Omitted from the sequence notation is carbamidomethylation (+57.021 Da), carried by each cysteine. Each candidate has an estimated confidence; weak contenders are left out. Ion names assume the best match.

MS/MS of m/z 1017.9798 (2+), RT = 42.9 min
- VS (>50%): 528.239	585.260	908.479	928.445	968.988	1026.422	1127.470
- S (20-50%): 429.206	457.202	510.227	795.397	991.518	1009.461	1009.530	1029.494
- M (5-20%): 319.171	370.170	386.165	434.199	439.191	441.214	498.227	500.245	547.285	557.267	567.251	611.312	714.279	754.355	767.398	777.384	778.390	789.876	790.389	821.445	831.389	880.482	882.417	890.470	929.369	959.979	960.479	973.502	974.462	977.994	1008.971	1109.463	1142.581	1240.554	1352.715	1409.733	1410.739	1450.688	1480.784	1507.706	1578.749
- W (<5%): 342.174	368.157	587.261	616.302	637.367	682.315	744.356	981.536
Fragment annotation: 319.171 [y3], 434.199 [y4], 547.285 [y5], 714.279 [y6], 929.369 [y8], 1026.422 [y9], 1127.470 [y10], 1240.554 [y11], 1450.688 [y13], 1507.706 [y14], 754.355 [y14^2], 1578.749 [y15], 789.876 [y15^2], 882.417 [y18^2], 974.462 [y20^2], 386.165 [b5], 457.202 [b6], 528.239 [b7], 585.260 [b8], 682.315 [b9], 795.397 [b10], 908.479 [b11], 1009.530 [b12], 616.302 [y6-H3PO4], 744.356 [y7-H3PO4], 831.389 [y8-H3PO4], 928.445 [y9-H3PO4], 1029.494 [y10-H3PO4], 1109.463 [y10-H2O], 1142.581 [y11-H3PO4], 1352.715 [y13-H3PO4], 1409.733 [y14-H3PO4], 368.157 [b5-H2O], 439.191 [b6-H2O], 510.227 [b7-H2O], 567.251 [b8-H2O], 777.384 [b10-H2O], 890.470 [b11-H2O], 991.518 [b12-H2O], 429.206 [a6], 500.245 [a7], 557.267 [a8], 767.398 [a10], 880.482 [a11], 981.536 [a12], 968.988 [precursor-H3PO4^2], 1008.971 [precursor-H2O^2], 1009.461 [precursor-NH3^2], 370.170 [internal PSGGA], 1410.739 [y14-H3PO4 isotope]
Likeliest peptide: SPSGGAAGPLLTPSQS[Phospho]LDGSR [near certain]
PTMs: phosphorylation on S16
Matched intensity: 92%
Cleavages seen: 15 of 20
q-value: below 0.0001
Protein: BTB/POZ domain-containing protein KCTD12 (KCTD12, Q96CX2)
Protein's organism: Homo sapiens
Neutral mass: 2033.945 Da

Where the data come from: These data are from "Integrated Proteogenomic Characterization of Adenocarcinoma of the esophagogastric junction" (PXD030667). Species of origin: Homo sapiens. The enzyme used for digestion was trypsin. The experiment used autoflex as its mass spectrometer.